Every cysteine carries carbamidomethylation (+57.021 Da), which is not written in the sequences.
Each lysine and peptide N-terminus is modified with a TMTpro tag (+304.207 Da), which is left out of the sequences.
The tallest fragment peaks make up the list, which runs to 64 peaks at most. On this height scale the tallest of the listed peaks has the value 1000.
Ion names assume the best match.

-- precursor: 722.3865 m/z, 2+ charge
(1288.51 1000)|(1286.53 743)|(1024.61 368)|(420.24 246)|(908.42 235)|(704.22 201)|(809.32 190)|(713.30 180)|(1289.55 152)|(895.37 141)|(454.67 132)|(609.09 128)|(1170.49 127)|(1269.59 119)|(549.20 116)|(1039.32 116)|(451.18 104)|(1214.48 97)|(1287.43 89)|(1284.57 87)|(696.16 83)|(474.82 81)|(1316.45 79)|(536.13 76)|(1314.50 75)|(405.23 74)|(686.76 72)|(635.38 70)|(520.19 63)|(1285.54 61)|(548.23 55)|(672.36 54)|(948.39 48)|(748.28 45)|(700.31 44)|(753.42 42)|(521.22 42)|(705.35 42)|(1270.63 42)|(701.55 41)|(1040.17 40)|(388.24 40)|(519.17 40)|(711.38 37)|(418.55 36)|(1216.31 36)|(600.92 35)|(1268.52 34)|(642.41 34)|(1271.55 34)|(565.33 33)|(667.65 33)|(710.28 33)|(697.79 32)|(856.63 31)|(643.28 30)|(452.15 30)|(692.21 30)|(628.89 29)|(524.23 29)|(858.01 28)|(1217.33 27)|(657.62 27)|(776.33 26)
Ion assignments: y3 +MVR at 405.23, y4 +M at 536.13, y6 +LV at 748.28, y7 +F at 895.37, y8 +E at 1024.61, b1 +D at 420.24, b2 +E at 549.20, b3 +F at 696.16, b4 +L at 809.32, b5 +V at 908.42, b6 +M at 1039.32, b7 +M at 1170.49, b8 +V at 1269.59, y4-NH3 at 519.17, precursor-H2O++ at 713.30, b6 13C at 1040.17, b8 13C at 1270.63
Shortlist:
- DEFLVMMVR	almost certain
Modifications: only the fixed ones
Monoisotopic mass: 1442.7586 Da
Precursor mass error: -0.1 ppm
Explained intensity: 34%
Bonds covered: 8 of 8
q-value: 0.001
Protein match: Troponin C, slow skeletal and cardiac muscles (TNNC1, P63316)
Location: 75-83
Protein's organism: Homo sapiens
Order not shown by the fragments: none

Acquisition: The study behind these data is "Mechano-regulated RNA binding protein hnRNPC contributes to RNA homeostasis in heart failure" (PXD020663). Origin (species): Homo sapiens. The proteins underwent trypsin digestion. Acquisition details: instrument Orbitrap Fusion Lumos, fragmentation CID. Fragments were measured at unit resolution, so match them within 0.5 m/z.